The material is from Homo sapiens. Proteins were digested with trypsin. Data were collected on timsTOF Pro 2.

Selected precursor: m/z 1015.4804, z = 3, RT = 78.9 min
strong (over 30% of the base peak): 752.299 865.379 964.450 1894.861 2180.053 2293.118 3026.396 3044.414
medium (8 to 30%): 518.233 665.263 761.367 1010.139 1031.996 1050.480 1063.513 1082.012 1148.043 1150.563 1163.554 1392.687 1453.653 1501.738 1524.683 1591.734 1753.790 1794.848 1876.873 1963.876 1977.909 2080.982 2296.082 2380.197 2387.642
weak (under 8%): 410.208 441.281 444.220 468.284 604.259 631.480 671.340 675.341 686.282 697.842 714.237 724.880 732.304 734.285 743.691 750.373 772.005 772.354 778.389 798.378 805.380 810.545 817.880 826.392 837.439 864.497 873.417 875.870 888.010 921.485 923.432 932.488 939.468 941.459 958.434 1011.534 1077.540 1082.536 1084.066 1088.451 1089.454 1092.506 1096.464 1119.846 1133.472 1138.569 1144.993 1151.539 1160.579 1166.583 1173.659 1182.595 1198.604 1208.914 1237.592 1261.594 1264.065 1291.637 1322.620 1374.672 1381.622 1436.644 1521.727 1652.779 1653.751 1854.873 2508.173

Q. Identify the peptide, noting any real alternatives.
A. HLNEEELGQLQTQASDTSVVLSM(ox)DNNR (0.99)

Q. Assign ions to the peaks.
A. 518.233 = y4 | 665.263 = y5 | 734.285 = y6-H2O | 752.299 = y6 | 817.880 = y15-H2O++ | 865.379 = y7 | 964.450 = y8 | 1031.996 = b19-H2O++ | 1050.480 = b9 | 1063.513 = y9 | 1082.012 = b20-NH3++ | 1138.569 = b21-NH3++ | 1150.563 = y10 | 1163.554 = b10 | 1291.637 = b11 | 1374.672 = b12-H2O | 1392.687 = b12 | 1436.644 = y13-NH3 | 1453.653 = y13 | 1524.683 = y14 | 1652.779 = y15 | 1753.790 = y16 | 1876.873 = b17-H2O | 1894.861 = b17 | 1963.876 = b18-H2O | 1977.909 = y18-NH3 | 2080.982 = b19 | 2180.053 = b20 | 2293.118 = b21 | 2380.197 = b22 | 3044.414 = parent

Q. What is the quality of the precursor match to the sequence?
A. Error in ppm: +1.3 (calculated m/z 1015.4790).

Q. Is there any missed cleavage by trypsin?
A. None.